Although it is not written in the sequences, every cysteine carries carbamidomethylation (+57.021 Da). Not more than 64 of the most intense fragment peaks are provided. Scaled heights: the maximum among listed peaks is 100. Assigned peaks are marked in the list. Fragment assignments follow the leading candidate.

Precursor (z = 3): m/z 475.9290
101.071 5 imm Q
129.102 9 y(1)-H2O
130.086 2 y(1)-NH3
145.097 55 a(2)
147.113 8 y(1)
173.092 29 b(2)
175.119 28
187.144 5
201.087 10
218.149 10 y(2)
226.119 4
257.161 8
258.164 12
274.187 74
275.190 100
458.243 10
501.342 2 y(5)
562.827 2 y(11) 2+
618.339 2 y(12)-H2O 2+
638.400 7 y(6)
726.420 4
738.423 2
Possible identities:
1) TAESTGQIHGLIAK [fairly confident]
Mods: none; Chemical formula: C61H104N18O21; Theoretical neutral mass: 1424.7623 Da; Error: +2.0 ppm; Matched intensity: 34%; Source protein: Aerotaxis receptor (PP_2111, Q88L25); Protein positions: 400-413; Residues whose order the peaks leave open: T1-A2, S4-I8, G10-I12

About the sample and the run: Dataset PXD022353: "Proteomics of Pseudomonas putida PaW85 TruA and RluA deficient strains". The sample is from Pseudomonas putida KT2440. Sample details: strain: PaW85 (KT2440 isogenic); material: whole cells; genotype: wild type; medium: M9 glucose + casamino acids; time: mid-log phase. Proteins were cut into peptides with trypsin. Measurements were performed with LTQ Orbitrap XL as the instrument.